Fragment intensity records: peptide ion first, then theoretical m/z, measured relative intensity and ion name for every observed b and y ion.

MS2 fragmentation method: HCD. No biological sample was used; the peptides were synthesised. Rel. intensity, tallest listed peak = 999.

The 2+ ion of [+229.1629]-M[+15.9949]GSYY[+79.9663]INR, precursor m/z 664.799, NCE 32
[175.119, 999] = y1,
[289.162, 200] = y2,
[377.206, 260] = b1,
[402.246, 70] = y3,
[434.227, 50] = b2,
[521.259, 60] = b3,
[645.276, 50] = y4,
[684.322, 140] = b4,
[808.339, 60] = y5,
[895.371, 70] = y6,
[927.352, 120] = b5,
[952.392, 280] = y7,
[1040.436, 70] = b6,
[1154.479, 110] = b7

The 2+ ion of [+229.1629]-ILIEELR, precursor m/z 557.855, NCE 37
[175.119, 559] = y1,
[288.203, 999] = y2,
[343.254, 360] = b1,
[417.246, 170] = y3,
[456.338, 420] = b2,
[546.288, 60] = y4,
[569.422, 340] = b3,
[659.372, 110] = y5,
[698.465, 529] = b4,
[772.456, 350] = y6,
[827.508, 669] = b5,
[940.592, 100] = b6

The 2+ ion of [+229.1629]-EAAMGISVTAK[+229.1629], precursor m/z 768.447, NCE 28
[359.213, 699] = b1,
[376.276, 569] = y1,
[430.250, 460] = b2,
[447.313, 430] = y2,
[501.287, 749] = b3,
[548.361, 689] = y3,
[632.328, 839] = b4,
[647.429, 240] = y4,
[689.349, 509] = b5,
[734.461, 999] = y5,
[802.433, 789] = b6,
[847.545, 140] = y6,
[889.465, 250] = b7,
[904.567, 719] = y7,
[988.534, 210] = b8,
[1035.607, 440] = y8,
[1089.581, 190] = b9,
[1106.644, 400] = y9,
[1160.618, 90] = b10,
[1177.681, 360] = y10

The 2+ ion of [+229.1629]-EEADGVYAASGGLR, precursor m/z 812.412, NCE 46
[175.119, 999] = y1,
[288.203, 80] = y2,
[345.224, 80] = y3,
[359.213, 739] = b1,
[402.246, 160] = y4,
[488.255, 519] = b2,
[489.278, 130] = y5,
[559.292, 170] = b3,
[560.315, 100] = y6,
[631.352, 80] = y7,
[674.319, 619] = b4,
[731.341, 889] = b5,
[794.416, 60] = y8,
[830.409, 500] = b6,
[893.484, 20] = y9,
[950.505, 340] = y10,
[993.473, 110] = b7,
[1064.510, 30] = b8,
[1065.532, 30] = y11,
[1136.569, 40] = y12,
[1265.612, 20] = y13

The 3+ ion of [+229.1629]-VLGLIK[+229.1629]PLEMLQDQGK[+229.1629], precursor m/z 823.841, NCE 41
[329.239, 999] = b1,
[376.276, 290] = y1,
[433.297, 500] = y2,
[442.323, 450] = b2,
[499.344, 739] = b3,
[541.889, 709] = b6^2,
[561.356, 799] = y3,
[590.415, 50] = b7^2,
[612.428, 839] = b4,
[646.957, 190] = b8^2,
[676.383, 430] = y4,
[694.376, 20] = y10^2,
[711.478, 599] = b9^2,
[725.512, 460] = b5,
[776.999, 260] = b10^2,
[804.441, 300] = y5,
[833.541, 110] = b11^2,
[873.005, 120] = y11^2,
[897.570, 40] = b12^2,
[917.525, 230] = y6,
[929.547, 40] = y12^2,
[955.083, 110] = b13^2,
[986.089, 30] = y13^2,
[1014.600, 70] = y14^2,
[1019.113, 20] = b14^2,
[1048.566, 210] = y7,
[1071.142, 80] = y15^2,
[1082.770, 140] = b6,
[1177.608, 120] = y8,
[1290.693, 50] = y9,
[1387.745, 450] = y10,
[1421.950, 40] = b9,
[1552.990, 10] = b10,
[1745.003, 20] = y11

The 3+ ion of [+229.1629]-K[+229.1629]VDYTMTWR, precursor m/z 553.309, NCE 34
[175.119, 364] = y1,
[294.218, 118] = b1^2,
[343.752, 59] = b2^2,
[361.198, 35] = y2,
[401.265, 999] = b3^2,
[462.246, 35] = y3,
[482.797, 82] = b4^2,
[533.321, 259] = b5^2,
[598.841, 294] = b6^2,
[649.365, 447] = b7^2,
[694.334, 71] = y5,
[742.405, 153] = b8^2,
[857.397, 317] = y6,
[972.424, 71] = y7,
[1071.493, 47] = y8

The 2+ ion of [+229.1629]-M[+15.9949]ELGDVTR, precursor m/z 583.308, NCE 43
[175.119, 799] = y1,
[276.167, 105] = y2,
[375.235, 999] = y3,
[377.206, 32] = b1,
[490.262, 32] = y4,
[506.248, 63] = b2,
[547.283, 95] = y5,
[660.367, 221] = y6,
[676.354, 11] = b4,
[789.410, 158] = y7,
[791.381, 95] = b5

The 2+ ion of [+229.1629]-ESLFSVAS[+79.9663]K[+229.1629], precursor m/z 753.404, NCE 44
[359.213, 859] = b1,
[376.276, 639] = y1,
[446.245, 999] = b2,
[559.329, 779] = b3,
[706.397, 619] = b4,
[793.429, 549] = b5,
[892.498, 200] = b6,
[963.535, 70] = b7

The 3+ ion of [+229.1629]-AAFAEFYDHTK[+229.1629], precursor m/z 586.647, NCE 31
[301.207, 60] = b1,
[307.695, 599] = y3^2,
[365.208, 230] = y4^2,
[372.244, 80] = b2,
[376.276, 440] = y1,
[446.740, 190] = y5^2,
[477.323, 999] = y2,
[519.313, 160] = b3,
[520.274, 280] = y6^2,
[584.795, 40] = y7^2,
[590.350, 300] = b4,
[614.382, 390] = y3,
[620.314, 40] = y8^2,
[641.309, 200] = b9^2,
[691.833, 120] = b10^2,
[693.848, 20] = y9^2,
[719.393, 809] = b5,
[729.409, 300] = y4,
[866.461, 390] = b6,
[892.473, 120] = y5,
[1029.524, 80] = b7,
[1039.541, 30] = y6,
[1144.551, 380] = b8